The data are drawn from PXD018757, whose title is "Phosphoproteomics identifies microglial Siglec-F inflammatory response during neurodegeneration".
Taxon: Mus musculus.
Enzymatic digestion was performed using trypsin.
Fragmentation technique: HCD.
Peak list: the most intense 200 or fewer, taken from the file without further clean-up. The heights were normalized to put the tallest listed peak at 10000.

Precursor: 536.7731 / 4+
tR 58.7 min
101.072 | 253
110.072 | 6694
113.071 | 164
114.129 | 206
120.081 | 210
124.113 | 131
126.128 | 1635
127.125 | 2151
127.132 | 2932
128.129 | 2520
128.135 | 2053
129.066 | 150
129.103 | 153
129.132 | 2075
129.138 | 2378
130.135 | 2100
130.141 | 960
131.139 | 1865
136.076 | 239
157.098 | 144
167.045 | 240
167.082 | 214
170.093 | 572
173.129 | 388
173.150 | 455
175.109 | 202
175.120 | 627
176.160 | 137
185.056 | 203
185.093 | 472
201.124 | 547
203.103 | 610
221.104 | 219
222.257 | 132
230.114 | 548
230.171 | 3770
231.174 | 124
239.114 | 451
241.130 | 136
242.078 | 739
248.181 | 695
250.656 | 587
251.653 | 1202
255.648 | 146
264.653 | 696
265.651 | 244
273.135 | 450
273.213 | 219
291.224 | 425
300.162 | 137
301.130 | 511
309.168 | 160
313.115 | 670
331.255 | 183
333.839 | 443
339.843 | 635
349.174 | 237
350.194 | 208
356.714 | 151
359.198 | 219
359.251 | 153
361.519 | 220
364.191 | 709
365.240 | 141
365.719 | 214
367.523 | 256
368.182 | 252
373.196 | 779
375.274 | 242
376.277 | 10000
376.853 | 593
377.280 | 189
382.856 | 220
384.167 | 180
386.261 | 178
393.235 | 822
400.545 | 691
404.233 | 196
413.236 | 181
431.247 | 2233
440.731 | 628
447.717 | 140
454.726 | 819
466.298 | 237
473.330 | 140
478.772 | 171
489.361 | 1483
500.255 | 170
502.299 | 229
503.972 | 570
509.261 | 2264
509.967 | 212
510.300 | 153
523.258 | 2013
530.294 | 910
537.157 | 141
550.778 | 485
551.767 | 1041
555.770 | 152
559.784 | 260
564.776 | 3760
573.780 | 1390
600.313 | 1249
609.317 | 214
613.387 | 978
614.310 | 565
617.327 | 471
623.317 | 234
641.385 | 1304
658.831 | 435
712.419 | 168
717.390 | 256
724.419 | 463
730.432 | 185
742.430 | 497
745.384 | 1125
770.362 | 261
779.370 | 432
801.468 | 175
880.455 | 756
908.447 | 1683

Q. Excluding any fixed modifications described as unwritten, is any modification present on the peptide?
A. Yes, the peptide bears a TMT 6/10/11-plex tag on the N-terminus, phosphorylation on S11 and a TMT 6/10/11-plex tag on K14.

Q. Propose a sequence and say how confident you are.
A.
1. [+229.1629]-YHSQYHTVAGS[+79.9663]DIK[+229.1629] [almost certain, 98%]

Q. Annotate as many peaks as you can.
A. 376.277 y1, 489.361 y2, 393.235 b1, 530.294 b2, 265.651 b2++, 617.327 b3, 309.168 b3++, 745.384 b4, 373.196 b4++, 908.447 b5, 454.726 b5++, 523.258 b6++, 349.174 b6+++, 573.780 b7++, 382.856 b7+++, 623.317 b8++, 658.831 b9++, 359.251 y1-NH3, 730.432 y5-H3PO4, 365.719 y5-H3PO4++, 801.468 y6-H3PO4, 300.162 b3-H2O++, 364.191 b4-H2O++, 564.776 b7-H2O++, 614.310 b8-H2O++, 779.370 b12-H3PO4++, 365.240 a1, 502.299 a2, 717.390 a4, 880.455 a5, 129.066 int. AG, 173.129 int. TV-CO, 201.124 int. TV, 221.104 int. HT-H2O, 239.114 int. HT, 273.135 int. YH-CO, 301.130 int. YH, 101.072 immonium Q, 110.072 immonium H, 136.076 immonium Y, 230.171 tag ion, 126.128 tag reporter, 127.125 tag reporter, 127.132 tag reporter, 128.129 tag reporter, 128.135 tag reporter, 129.132 tag reporter, 129.138 tag reporter, 130.135 tag reporter, 130.141 tag reporter, 131.139 tag reporter, 231.174 tag ion iso1, 377.280 y1 iso1

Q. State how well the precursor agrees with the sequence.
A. Theory gives m/z 536.7699; the error is then +6.0 ppm.

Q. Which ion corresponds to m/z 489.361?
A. That's y2 at m/z 489.361, in other words the last 2 residues (IK), charge 1+.

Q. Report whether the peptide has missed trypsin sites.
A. No.

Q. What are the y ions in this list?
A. y1 and y2.